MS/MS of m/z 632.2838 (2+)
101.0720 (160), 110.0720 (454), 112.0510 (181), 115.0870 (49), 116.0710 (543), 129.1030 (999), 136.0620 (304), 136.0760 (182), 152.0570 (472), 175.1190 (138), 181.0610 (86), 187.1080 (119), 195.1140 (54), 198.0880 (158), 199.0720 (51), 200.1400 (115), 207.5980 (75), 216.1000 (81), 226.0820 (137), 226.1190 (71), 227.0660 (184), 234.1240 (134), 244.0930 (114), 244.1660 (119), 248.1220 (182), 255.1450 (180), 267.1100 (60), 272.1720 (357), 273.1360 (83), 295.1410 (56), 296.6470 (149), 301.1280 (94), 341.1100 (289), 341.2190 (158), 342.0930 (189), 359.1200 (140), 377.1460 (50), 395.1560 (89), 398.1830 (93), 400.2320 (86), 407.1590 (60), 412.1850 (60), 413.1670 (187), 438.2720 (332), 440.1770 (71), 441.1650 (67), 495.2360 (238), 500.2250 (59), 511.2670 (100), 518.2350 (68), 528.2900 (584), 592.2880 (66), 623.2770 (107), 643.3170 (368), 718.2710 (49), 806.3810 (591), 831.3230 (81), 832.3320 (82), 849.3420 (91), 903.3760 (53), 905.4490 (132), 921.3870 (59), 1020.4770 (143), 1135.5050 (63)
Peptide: QDDVYDQQPR
Assignment confidence: 0.99
PTMs: none
Calculated mass: 1262.5527 Da
Mass error: +0.2 ppm
Explained intensity: 42%
Bonds covered: 9 of 9
Protein match: DUF500 and SH3 domain-containing protein (NCU03888, Q7RZD9)
Species: Neurospora crassa
Peptide ends: one end was not made by the enzyme
Order taken from the database: none
Labelled peaks: 806.3810 is y6+; 528.2900 is y4+; 643.3170 is y5+; 272.1720 is y2+; 341.1100 is b3-H2O+; 342.0930 is b3-NH3+; 227.0660 is b2-NH3+; 136.0760 is immonium Y; 255.1450 is y2-NH3+; 101.0720 is a1+; 1020.4770 is y8+; 359.1200 is b3+; 175.1190 is y1+; 226.0820 is b2-H2O+; 905.4490 is y7+; 244.0930 is b2+; 623.2770 is parent-H2O++; 511.2670 is y4-NH3+; 400.2320 is y3+; 216.1000 is a2+; 440.1770 is b4-H2O+; 226.1190 is QP internal; 441.1650 is b4-NH3+; 1135.5050 is y9+; 407.1590 is YDQ internal; 718.2710 is b6-H2O+

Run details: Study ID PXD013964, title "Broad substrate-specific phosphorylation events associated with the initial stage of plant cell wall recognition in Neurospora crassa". The sample under study is from Neurospora crassa. Recorded for this sample: strain: FGSC 2489; genotype: wild type; medium: Vogel's salts, pre-grown on 2% sucrose; treatment: D-xylose; dose: 2 mM; time: 2 minute; extract: IMAC phosphopeptide enrichment. The digestion used trypsin. Run on Q Exactive.